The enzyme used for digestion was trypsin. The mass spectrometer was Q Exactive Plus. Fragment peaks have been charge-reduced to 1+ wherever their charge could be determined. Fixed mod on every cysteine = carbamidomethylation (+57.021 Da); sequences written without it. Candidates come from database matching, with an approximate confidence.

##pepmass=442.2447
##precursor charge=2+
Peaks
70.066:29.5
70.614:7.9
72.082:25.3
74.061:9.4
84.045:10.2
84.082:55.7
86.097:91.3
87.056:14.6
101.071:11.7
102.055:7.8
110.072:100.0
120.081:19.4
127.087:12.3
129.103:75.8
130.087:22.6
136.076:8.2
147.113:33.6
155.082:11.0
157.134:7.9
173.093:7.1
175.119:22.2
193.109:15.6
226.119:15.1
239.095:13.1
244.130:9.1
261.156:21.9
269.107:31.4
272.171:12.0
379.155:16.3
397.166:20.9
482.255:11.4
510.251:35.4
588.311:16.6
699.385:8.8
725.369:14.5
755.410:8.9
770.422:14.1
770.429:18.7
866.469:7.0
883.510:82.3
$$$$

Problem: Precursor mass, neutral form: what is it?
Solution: The expression (m/z − 1.00728) × 2 evaluates to 882.475 Da.

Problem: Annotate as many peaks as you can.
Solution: 147.113 (y1) | 261.156 (y2) | 269.107 (b2) | 397.166 (b3) | 510.251 (b4) | 129.103 (y1-H2O) | 130.087 (y1-NH3) | 244.130 (y2-NH3) | 379.155 (b3-H2O) | 482.255 (a4) | 84.045 (imm(Q-NH3)) | 84.082 (imm(K-NH3)) | 86.097 (imm(L/I)) | 87.056 (imm(N)) | 101.071 (imm(Q)) | 110.072 (imm(H))

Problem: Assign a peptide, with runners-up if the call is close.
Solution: HMQIINK
Estimated confidence: near certain

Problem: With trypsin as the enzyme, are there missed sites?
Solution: No.